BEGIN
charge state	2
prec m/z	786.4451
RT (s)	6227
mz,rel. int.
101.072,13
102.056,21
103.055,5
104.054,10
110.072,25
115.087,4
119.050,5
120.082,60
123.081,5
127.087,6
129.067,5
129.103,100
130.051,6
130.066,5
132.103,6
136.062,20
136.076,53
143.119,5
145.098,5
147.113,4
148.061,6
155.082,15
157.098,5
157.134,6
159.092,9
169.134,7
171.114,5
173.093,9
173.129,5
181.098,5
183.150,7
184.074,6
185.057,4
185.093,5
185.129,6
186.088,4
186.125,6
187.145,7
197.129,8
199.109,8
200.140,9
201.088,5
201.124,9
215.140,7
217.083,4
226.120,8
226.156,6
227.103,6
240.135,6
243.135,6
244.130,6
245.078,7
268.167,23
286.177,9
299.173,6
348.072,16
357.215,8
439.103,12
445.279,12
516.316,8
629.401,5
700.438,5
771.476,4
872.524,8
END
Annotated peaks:
imm Q: 101.072
imm E: 102.056
y1: 132.103
a2: 145.098
b2-H2O: 155.082
y2-H2O: 171.114
b2: 173.093
b3-H2O: 268.167
b3: 286.177
y3-H2O: 299.173
b4: 357.215
y4: 445.279
y5: 516.316
y6: 629.401
y7: 700.438
y8: 771.476
y9: 872.524
Sequence: ATLAEDVTAALAKQGL (99%)
Modified residues: none | Monoisotopic mass: 1570.8566 Da | Precursor error: +12.1 ppm | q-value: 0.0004 | From protein: Microtubule-associated protein 2 (Map2, P20357) | Position in protein: 1813-1828 | Protein's organism: Mus musculus | Neutral mass: 1570.876 Da | Stretches of unproven order: A1-T2, E5-V7, K13-G15

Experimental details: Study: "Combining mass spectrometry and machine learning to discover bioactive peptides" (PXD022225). Material from Mus musculus was analysed. Enzyme: none (no digestion step). Acquired with HCD fragmentation.